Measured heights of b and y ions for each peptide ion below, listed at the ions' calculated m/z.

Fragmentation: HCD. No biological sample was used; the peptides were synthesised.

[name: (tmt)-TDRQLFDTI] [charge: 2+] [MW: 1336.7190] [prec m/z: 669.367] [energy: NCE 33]
132.1019|2 y1
233.1496|5 y2
365.7059|3 b4++
422.2479|5 b5++
446.2448|9 b2
495.7821|7 b6++
553.2956|100 b7++
602.3459|2 b3
603.8195|16 b8++
892.4887|6 y7
990.5570|2 b6
1105.5840|3 b7

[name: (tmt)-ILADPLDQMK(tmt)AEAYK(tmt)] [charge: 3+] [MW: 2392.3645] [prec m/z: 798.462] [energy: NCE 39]
343.2543|70 b1
376.2757|28 y1
456.3383|36 b2
527.3754|20 b3
539.3391|15 y2
584.3605|7 y6++
610.3762|19 y3
642.4024|100 b4
649.8808|4 y7++
713.9100|25 y8++
739.4188|10 y4
771.4235|4 y9++
810.4559|16 y5
827.9838|2 b11++
852.5392|2 b6
876.4919|29 y11++
892.5051|2 b12++
928.0236|2 b13++
934.0054|3 y12++
967.5662|9 b7
1026.0660|3 y14++
1095.6248|2 b8
1167.7137|2 y6
1298.7543|1 y7

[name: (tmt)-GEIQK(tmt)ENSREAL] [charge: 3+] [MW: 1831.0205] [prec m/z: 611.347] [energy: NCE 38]
132.1019|39 y1
203.1390|30 y2
287.1917|13 b1
416.2343|85 b2
507.8210|89 b5++
529.3184|48 b3
572.3423|100 b6++
575.3148|18 y5
588.3327|26 y8++
629.3638|90 b7++
652.3620|19 y9++
657.3769|20 b4
672.8798|76 b8++
689.3577|52 y6
708.9041|43 y10++
773.4254|34 y11++
818.4003|23 y7

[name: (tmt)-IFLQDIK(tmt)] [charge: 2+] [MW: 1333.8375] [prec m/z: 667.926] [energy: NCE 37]
343.2543|81 b1
376.2757|52 y1
489.3598|100 y2
490.3227|49 b2
603.4067|30 b3
604.3867|29 y3
731.4653|17 b4
732.4453|30 y4
845.5294|22 y5
846.4922|58 b5
959.5764|10 b6
992.5978|40 y6

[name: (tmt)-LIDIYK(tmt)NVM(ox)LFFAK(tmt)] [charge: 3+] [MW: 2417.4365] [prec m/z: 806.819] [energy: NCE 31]
343.2543|43 b1
376.2757|43 y1
447.3128|43 y2
456.3383|29 b2
571.3653|86 b3
594.3813|57 y3
602.8889|29 b6++
659.9104|57 b7++
684.4493|14 b4
709.4446|100 b8++
741.4497|57 y4
782.9623|57 b9++
839.5043|43 b10++
854.5338|43 y5
868.0045|14 y10++
913.0385|43 b11++
924.5465|57 y11++
982.0600|29 y12++
986.5728|14 b12++
1001.5692|29 y6
1022.0913|14 b13++
1038.6021|43 y13++

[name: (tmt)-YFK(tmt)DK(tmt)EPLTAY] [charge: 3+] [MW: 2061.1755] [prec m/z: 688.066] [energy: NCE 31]
182.0812|27 y1
253.1183|16 y2
354.1660|6 y3
393.2336|82 b1
449.2836|6 b3++
506.7970|100 b4++
564.3028|24 y5
685.4260|16 b5++
749.9473|76 b6++
761.9477|16 y9++
835.4819|20 y10++
855.0157|55 b8++
905.5396|33 b9++
941.0581|18 b10++
1012.5868|16 b4
1050.6033|35 y7
1165.6302|8 y8

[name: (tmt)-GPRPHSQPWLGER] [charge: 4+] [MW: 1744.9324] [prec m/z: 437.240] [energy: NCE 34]
175.1190|16 y1
258.8239|2 b5+++
270.6764|2 b3++
287.8346|3 b6+++
304.1616|2 y2
330.5208|12 b7+++
361.1830|50 y3
379.2032|4 y6++
387.7322|14 b5++
424.8982|2 b9+++
431.2483|15 b6++
462.5928|1 b10+++
474.2671|55 y4
495.2776|100 b7++
543.8040|9 b8++
636.8436|7 b9++
660.3464|9 y5
757.3992|6 y6

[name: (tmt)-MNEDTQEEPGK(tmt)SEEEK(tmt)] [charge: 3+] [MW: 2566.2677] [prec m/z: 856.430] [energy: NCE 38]
361.2107|31 b1
376.2757|35 y1
475.2536|16 b2
505.3183|19 y2
604.2962|14 b3
632.8611|4 y7++
634.3609|14 y3
681.3875|100 y8++
719.3232|54 b4
745.9088|14 y9++
763.4035|9 y4
810.4301|6 y10++
820.3708|10 b5
859.4270|10 b11++
874.4594|3 y11++
902.9430|2 b12++
924.9832|19 y12++
948.4294|13 b6
967.4643|4 b13++
982.4966|4 y13++
1031.9856|4 b14++
1047.0179|2 y14++
1077.4720|17 b7
1096.5070|5 b15++
1104.0394|5 y15++
1264.7148|2 y7
1361.7677|9 y8
1490.8103|1 y9

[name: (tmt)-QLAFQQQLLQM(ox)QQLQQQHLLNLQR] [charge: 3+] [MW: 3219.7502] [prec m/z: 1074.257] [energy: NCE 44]
120.0811|22 immonium F
175.1190|15 y1
303.1775|5 y2
358.2288|58 b1
416.2616|5 y3
447.2694|1 y7++
471.3128|52 b2
530.3045|11 y4
542.3500|100 b3
643.3886|12 y5
689.4184|50 b4
756.4727|10 y6
817.4769|38 b5
893.5316|8 y7
945.5355|22 b6
1021.5901|4 y8
1073.5941|18 b7
1074.5890|19 y17++
1149.6487|3 y9
1186.6782|9 b8
1277.7073|5 y10
1299.7622|3 b9
1390.7914|3 y11

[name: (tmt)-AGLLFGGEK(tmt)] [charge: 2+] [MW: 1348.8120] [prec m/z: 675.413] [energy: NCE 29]
301.2073|41 b1
358.2288|28 b2
376.2757|62 y1
471.3128|76 b3
562.3398|27 y3
584.3969|85 b4
619.3613|84 y4
731.4653|67 b5
766.4297|100 y5
788.4868|23 b6
845.5082|7 b7
879.5137|68 y6
974.5508|43 b8
992.5978|28 y7
1049.6193|43 y8

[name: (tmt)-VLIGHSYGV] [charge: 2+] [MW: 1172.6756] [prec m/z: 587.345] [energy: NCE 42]
118.0863|1 y1
175.1077|4 y2
329.2386|26 b1
375.2472|21 b5++
418.7632|18 b6++
442.3227|40 b2
528.8056|3 b8++
555.4067|25 b3
612.4282|100 b4
749.4871|3 b5

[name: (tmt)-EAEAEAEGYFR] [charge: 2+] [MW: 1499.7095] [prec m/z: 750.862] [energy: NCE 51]
175.1190|77 y1
322.1874|11 y2
359.2128|83 b1
430.2499|46 b2
485.2507|2 y3
542.2722|18 y4
559.2925|100 b3
630.3297|54 b4
671.3148|2 y5
759.3722|52 b5
830.4093|11 b6
942.4316|2 y8
959.4519|3 b7
1016.4734|1 b8